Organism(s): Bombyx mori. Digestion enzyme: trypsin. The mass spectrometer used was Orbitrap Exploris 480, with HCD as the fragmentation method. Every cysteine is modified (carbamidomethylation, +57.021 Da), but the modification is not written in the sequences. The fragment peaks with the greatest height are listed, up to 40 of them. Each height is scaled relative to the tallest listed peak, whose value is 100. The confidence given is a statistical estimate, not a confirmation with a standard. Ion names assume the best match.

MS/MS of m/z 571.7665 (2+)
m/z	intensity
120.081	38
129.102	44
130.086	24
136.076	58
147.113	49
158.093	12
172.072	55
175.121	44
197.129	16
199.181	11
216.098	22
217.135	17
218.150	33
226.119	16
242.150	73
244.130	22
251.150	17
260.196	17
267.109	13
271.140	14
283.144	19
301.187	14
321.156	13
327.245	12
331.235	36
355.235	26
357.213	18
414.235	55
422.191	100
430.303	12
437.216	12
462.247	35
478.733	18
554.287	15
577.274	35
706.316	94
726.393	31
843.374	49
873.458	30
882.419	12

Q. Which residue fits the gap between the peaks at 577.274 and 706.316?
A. The interval measures 129.042 and matches glutamate (E), residue mass 129.043.

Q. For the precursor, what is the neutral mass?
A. Using (m/z − 1.00728) × 2, the mass is 1141.518 Da.

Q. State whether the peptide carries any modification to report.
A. No, none to report.

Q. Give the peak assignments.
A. {"158.093": "y1-17", "175.121": "y1", "422.191": "y6(2+)", "437.216": "b4", "462.247": "y3", "478.733": "y7(2+)", "577.274": "y4", "706.316": "y5", "843.374": "y6"}

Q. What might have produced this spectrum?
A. {"ADIHEDWTR": "confident"}

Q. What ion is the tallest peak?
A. The peak at m/z 422.191 is y6(2+): the last 6 residues (HEDWTR), charge 2+.

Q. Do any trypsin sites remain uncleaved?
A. It has none.

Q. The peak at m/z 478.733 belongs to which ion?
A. The ion y7(2+) gives the peak at m/z 478.733; it corresponds to the last 7 residues (IHEDWTR), charge 2+.

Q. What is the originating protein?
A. Alpha-actinin, sarcomeric (A0A8R2HQU5), residues 436 to 444; the same sequence is also encoded elsewhere (other genes: 2).